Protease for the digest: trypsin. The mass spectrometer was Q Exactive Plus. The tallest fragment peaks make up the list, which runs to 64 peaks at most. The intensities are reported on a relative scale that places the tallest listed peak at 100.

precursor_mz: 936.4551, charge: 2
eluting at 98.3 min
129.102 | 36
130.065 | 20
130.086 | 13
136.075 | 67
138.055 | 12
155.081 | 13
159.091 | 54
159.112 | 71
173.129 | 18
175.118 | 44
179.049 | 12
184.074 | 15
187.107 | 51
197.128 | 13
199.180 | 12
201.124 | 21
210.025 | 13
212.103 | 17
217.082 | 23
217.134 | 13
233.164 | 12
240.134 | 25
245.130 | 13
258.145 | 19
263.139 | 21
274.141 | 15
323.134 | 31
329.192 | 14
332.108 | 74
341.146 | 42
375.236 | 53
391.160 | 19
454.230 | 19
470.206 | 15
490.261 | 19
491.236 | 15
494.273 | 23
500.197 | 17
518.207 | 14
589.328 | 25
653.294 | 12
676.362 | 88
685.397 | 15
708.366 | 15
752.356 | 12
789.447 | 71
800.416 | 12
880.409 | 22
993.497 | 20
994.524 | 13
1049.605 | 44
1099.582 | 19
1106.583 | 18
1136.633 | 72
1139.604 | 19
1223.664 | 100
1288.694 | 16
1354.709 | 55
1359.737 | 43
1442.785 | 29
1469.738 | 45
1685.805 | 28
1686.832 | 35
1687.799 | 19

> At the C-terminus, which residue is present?
Arginine (R)

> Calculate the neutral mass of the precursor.
The m/z less the proton mass (1.00728), all multiplied by 2, is 1870.896 Da.

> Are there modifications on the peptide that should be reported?
No, none.

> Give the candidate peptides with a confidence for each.
- SVSEDMSSLFLSVDSLR 0.99

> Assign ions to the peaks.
{"y(11)": 1223.66, "y(6)": 676.36, "internal SED": 332.11, "y(10)": 1136.63, "y(7)": 789.45, "a(2)": 159.11, "y(12)": 1354.71, "y(3)": 375.24, "b(2)": 187.11, "y(13)": 1469.74, "y(9)": 1049.61, "y(1)": 175.12, "y(15)": 1685.81, "y(5)": 589.33, "internal SE": 217.08, "internal SL": 201.12, "y(4)": 490.26, "internal SL-CO": 173.13, "b(5)-H2O": 500.20, "b(3)": 274.14, "b(5)": 518.21}

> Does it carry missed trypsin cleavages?
There are none.

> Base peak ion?
Peak m/z 1223.664 -> y(11): the last 11 residues (SSLFLSVDSLR), charge 1+.

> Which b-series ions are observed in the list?
b2, b3 and b5.